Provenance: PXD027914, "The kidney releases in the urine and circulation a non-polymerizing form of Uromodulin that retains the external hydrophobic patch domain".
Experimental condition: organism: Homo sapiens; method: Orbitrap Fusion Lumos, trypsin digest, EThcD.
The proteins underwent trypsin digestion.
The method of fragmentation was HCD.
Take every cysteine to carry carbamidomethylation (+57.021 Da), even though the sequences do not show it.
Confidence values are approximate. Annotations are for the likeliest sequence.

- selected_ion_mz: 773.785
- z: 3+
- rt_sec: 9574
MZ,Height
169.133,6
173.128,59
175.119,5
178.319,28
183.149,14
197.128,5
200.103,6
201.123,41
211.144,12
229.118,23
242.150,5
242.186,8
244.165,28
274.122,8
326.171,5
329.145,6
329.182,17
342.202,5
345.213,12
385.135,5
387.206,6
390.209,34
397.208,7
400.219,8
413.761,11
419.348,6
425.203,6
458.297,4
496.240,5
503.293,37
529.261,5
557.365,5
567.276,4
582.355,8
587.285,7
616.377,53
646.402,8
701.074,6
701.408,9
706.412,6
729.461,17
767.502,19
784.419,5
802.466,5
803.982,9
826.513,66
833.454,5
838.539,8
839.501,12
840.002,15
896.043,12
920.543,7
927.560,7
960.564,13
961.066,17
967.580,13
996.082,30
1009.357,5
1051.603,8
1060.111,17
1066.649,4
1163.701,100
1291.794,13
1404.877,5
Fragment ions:
y2 +PK	244.165
y3 +T	345.213
y4 +I	458.297
y5 +V	557.365
y7 +PL	767.502
y8 +A	838.539
y9 +E	967.580
y10 +V	1066.649
y11 +P	1163.701
y11(2+)	582.355
y12 +K	1291.794
y12(2+)	646.402
y13 +L	1404.877
y15(2+) +AM	803.982
y16(2+) +A	839.501
y17(2+) +L	896.043
y18(2+) +E	960.564
y19(2+) +A	996.082
y20(2+) +Q	1060.111
b2 +SL	201.123
b3 +Q	329.182
b4 +A	400.219
b5 +E	529.261
b8 +LAA	784.419
y20-NH3(2+)	1051.603
a2	173.128
internal PV-CO	169.133
internal PL-CO	183.149
internal PV	197.128
internal QA	200.103
internal PL	211.144
internal VE	229.118
internal LQ	242.150
internal LK	242.186
internal AAM	274.122
internal PVE	326.171
internal QAE	329.145
internal LAAM	387.206
internal PVEA	397.208
y16(2+) 13C	840.002
y18(2+) 13C	961.066
Potential peptides:
#1 SLQAELAAMLKPVEAPLVITPK	0.99
Mods: none
Formula: C106H183N25O30S
Theoretical neutral mass: 2318.3283 Da
Explained intensity: 64%
Cleavages seen: 18 of 21
Neutral mass: 2318.333 Da
Order not shown by the fragments: S1-L2, P16-L17, P21-K22